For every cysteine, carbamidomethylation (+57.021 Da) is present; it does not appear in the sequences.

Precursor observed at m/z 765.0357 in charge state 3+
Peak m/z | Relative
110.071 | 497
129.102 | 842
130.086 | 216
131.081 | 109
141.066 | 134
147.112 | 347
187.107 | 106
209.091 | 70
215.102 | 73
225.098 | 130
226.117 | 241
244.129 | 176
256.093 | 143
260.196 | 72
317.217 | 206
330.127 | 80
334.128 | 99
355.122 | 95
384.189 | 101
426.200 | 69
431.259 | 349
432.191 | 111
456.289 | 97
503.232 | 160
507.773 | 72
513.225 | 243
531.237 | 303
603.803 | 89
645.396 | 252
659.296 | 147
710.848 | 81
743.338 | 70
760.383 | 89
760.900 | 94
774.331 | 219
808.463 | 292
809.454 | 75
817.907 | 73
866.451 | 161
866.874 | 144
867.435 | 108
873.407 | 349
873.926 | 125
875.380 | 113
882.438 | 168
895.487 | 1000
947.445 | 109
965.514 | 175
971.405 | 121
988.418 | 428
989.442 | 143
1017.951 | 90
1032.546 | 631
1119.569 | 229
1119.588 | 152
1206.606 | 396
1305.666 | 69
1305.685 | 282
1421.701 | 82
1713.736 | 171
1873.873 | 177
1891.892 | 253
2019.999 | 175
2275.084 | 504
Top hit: GTDKEQDVDVSSHSYTINGLK
Estimated probability: 0.99
Competing matches: n/a
PTMs: none
Error: -0.7 ppm
Intensity explained: 75%
Bond coverage: 18 of 20
Neutral mass: 2292.085 Da
Fragment annotation:
895.487  y8
129.102  y1-H2O
1032.546  y9
110.071  imm H
988.418  b9
1206.606  y11
431.259  y4
873.407  b8
147.112  y1
531.237  b5
808.463  y7
1305.685  y12
1891.892  y17
645.396  y6
513.225  b5-H2O
774.331  b7
130.086  y1-NH3
317.217  y3
1873.873  y17-H2O
244.129  internal DK
2019.999  y18
1119.588  y10
659.296  b6
866.874  b16-NH3²⁺
256.093  b3-H2O
141.066  b2-H2O
225.098  internal SH
971.405  b9-NH3
875.380  b16²⁺
131.081  a2
187.107  internal VS
384.189  b4-H2O
603.803  y11²⁺
760.383  y14²⁺
710.848  y13²⁺
330.127  internal DVD
817.907  y15²⁺
215.102  internal DV
507.773  y9-H2O²⁺
260.196  y2
743.338  b14²⁺

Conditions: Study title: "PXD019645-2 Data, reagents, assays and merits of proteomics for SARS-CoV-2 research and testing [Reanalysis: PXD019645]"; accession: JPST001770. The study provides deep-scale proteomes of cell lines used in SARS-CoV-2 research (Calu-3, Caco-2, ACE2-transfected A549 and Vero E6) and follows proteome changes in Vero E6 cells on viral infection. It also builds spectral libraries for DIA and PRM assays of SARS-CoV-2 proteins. The sample was digested using trypsin. Instrument used: Orbitrap Fusion Lumos.